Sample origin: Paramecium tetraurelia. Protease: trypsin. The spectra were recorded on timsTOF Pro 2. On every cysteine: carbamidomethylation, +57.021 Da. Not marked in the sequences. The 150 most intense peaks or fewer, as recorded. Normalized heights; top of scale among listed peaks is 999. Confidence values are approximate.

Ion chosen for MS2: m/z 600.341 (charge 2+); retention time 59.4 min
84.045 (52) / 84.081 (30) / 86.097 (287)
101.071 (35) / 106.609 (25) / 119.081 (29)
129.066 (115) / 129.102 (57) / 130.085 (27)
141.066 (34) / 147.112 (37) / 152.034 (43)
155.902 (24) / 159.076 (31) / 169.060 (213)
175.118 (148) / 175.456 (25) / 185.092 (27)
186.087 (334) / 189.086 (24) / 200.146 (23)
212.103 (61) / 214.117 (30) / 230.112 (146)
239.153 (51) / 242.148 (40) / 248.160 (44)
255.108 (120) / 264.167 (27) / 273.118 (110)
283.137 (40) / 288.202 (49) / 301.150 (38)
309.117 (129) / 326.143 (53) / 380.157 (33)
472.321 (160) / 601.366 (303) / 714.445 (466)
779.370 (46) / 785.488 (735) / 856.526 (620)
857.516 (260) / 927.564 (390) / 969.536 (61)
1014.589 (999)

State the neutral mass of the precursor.
1198.667 Da, calculated as (m/z − 1.00728) × 2.

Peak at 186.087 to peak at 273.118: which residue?
That is a gap of 87.031, so it matches serine (S) (residue mass 87.032).

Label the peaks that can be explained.
immonium E-H2O 84.045, immonium L/I 86.097, immonium Q 101.071, internal SA-H2O 141.066, internal SA 159.076, b2-NH3 169.060, y1 175.118, b2 186.087, internal SAA-H2O 212.103, internal AAA 214.117, internal SAA 230.112, b3-H2O 255.108, b3 273.118, y2 288.202, internal SAAA 301.150, b4-H2O 326.143, y4 472.321, y6 714.445, y7 785.488, y8 856.526, y9 927.564, y10 1014.589

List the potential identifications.
* GQSAAALEAILR, near certain, 99%